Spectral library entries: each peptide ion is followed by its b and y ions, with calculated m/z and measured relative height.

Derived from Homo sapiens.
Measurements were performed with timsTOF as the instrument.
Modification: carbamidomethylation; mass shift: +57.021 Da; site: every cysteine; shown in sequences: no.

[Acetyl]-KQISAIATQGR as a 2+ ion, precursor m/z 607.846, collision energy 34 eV
BEGIN PEAKS
916.521 100 <y9>
803.437 87 <y8>
299.171 72 <b2>
716.405 59 <y7>
532.284 26 <y5>
499.287 24 <b4>
412.255 23 <b3>
END PEAKS

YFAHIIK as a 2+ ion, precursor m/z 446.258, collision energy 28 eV
BEGIN PEAKS
581.377 100 <y5>
519.235 54 <b4>
260.197 52 <y2>
728.445 51 <y6>
373.281 45 <y3>
311.139 40 <b2>
510.340 30 <y4>
632.319 22 <b5>
745.403 17 <b6>
END PEAKS

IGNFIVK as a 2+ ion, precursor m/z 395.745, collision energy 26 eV
BEGIN PEAKS
677.398 100 <y6>
432.224 23 <b4>
506.334 20 <y4>
620.377 12 <y5>
359.265 11 <y3>
246.181 10 <y2>
285.156 9 <b3>
545.308 5 <b5>
END PEAKS

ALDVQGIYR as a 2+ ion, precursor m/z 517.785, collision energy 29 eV
BEGIN PEAKS
508.288 100 <y4>
850.442 98 <y7>
636.346 78 <y5>
735.415 46 <y6>
300.155 40 <b3>
451.266 32 <y3>
399.224 24 <b4>
697.388 18 <b7>
338.182 17 <y2>
527.282 16 <b5>
860.451 15 <b8>
963.526 14 <y8>
END PEAKS

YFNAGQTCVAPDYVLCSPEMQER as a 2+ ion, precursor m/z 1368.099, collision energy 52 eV
BEGIN PEAKS
681.299 100 <b6>
1036.419 61 <y8>
1112.483 52 <b10>
1041.446 50 <b9>
496.219 45 <b4>
1623.714 40 <y13>
942.377 38 <b8>
876.388 37 <y7>
789.356 27 <y6>
1149.503 24 <y9>
END PEAKS

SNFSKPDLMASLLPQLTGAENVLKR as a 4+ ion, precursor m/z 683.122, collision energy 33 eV
BEGIN PEAKS
663.380 100 <y12++>
614.854 52 <y11++>
546.263 51 <b10++>
445.224 43 <b8++>
719.922 41 <y13++>
550.825 39 <y10++>
510.745 33 <b9++>
819.981 33 <y15++>
921.019 33 <y17++>
303.214 30 <y2>
661.330 30 <b6>
416.298 29 <y3>
776.464 29 <y14++>
494.283 28 <y9++>
1020.482 28 <b9>
886.510 27 <y8>
589.779 26 <b11++>
629.409 25 <y5>
855.499 24 <y16++>
987.558 22 <y9>
776.357 21 <b7>
1091.519 20 <b10>
1178.551 20 <b11>
758.452 18 <y6>
829.489 18 <y7>
889.441 18 <b8>
1404.719 18 <b13>
1325.754 17 <y12>
1083.601 15 <y20++>
1100.642 15 <y10>
1291.635 12 <b12>
443.759 11 <y8++>
564.278 11 <b5>
END PEAKS

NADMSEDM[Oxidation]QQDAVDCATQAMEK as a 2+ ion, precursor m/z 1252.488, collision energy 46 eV
BEGIN PEAKS
276.155 100 <y2>
648.229 80 <b6>
478.233 67 <y4>
1338.566 61 <y12>
707.339 57 <y6>
1053.434 54 <y9>
763.256 49 <b7>
1466.625 44 <y13>
1223.539 34 <y11>
910.292 33 <b8>
938.407 32 <y8>
END PEAKS

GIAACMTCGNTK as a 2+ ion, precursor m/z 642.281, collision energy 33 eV
BEGIN PEAKS
811.344 100 <y7>
680.303 53 <y6>
705.306 49 <b7>
242.150 44 <b3>
419.225 43 <y4>
1042.411 37 <y9>
1137.449 29 <b11>
473.218 26 <b5>
604.258 24 <b6>
971.374 23 <y8>
579.255 19 <y5>
1036.401 19 <b10>
1113.449 19 <y10>
END PEAKS

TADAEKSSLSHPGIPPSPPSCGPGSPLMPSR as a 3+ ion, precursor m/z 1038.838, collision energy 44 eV
BEGIN PEAKS
844.435 100 <y8>
1314.157 81 <y26++>
359.156 78 <b4>
917.453 63 <y18++>
1256.592 60 <b26++>
288.119 57 <b3>
488.199 50 <b5>
1588.797 15 <b16>
END PEAKS

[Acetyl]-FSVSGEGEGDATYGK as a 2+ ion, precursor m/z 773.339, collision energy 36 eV
BEGIN PEAKS
1083.459 100 <y11>
1026.438 77 <y10>
1356.591 56 <y14>
520.240 56 <b5>
367.198 51 <y3>
1170.491 50 <y12>
1269.559 48 <y13>
463.219 47 <b4>
649.283 46 <b6>
897.395 45 <y9>
1007.395 43 <b10>
468.245 40 <y4>
711.331 40 <y7>
840.373 39 <y8>
277.118 36 <b2>
376.187 32 <b3>
1078.432 25 <b11>
539.282 23 <y5>
706.304 22 <b7>
835.347 20 <b8>
654.309 17 <y6>
END PEAKS

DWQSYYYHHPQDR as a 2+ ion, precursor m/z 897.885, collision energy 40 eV
BEGIN PEAKS
515.257 100 <y4>
652.316 87 <y5>
302.114 81 <b2>
843.331 78 <b6>
952.438 65 <y7>
418.204 53 <y3>
1115.502 49 <y8>
789.375 41 <y6>
680.267 39 <b5>
1280.512 23 <b9>
END PEAKS

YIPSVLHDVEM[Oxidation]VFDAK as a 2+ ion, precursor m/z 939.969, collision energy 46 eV
BEGIN PEAKS
333.177 100 <y3>
1206.546 88 <y10>
810.451 69 <b7>
480.245 53 <y4>
1399.693 19 <b12>
END PEAKS

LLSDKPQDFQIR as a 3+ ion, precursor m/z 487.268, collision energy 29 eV
BEGIN PEAKS
903.468 100 <y7>
617.315 68 <y10++>
452.238 23 <y7++>
516.285 21 <y8++>
643.343 20 <b11++>
563.330 17 <y4>
678.357 16 <y5>
806.416 16 <y6>
416.262 15 <y3>
673.857 14 <y11++>
573.799 14 <y9++>
288.203 9 <y2>
1146.590 9 <y9>
1031.563 9 <y8>
1172.595 5 <b10>
END PEAKS

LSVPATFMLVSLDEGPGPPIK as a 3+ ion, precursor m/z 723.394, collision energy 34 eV
BEGIN PEAKS
909.468 100 <y9>
454.302 90 <y4>
608.377 68 <y6>
511.779 61 <y10++>
934.995 58 <y18++>
555.295 53 <y11++>
960.522 41 <b9>
1109.584 39 <y11>
665.398 37 <y7>
511.324 34 <y5>
847.438 27 <b8>
1022.552 26 <y10>
569.329 21 <b6>
794.441 17 <y8>
1208.652 16 <y12>
716.398 16 <b7>
1321.736 13 <y13>
END PEAKS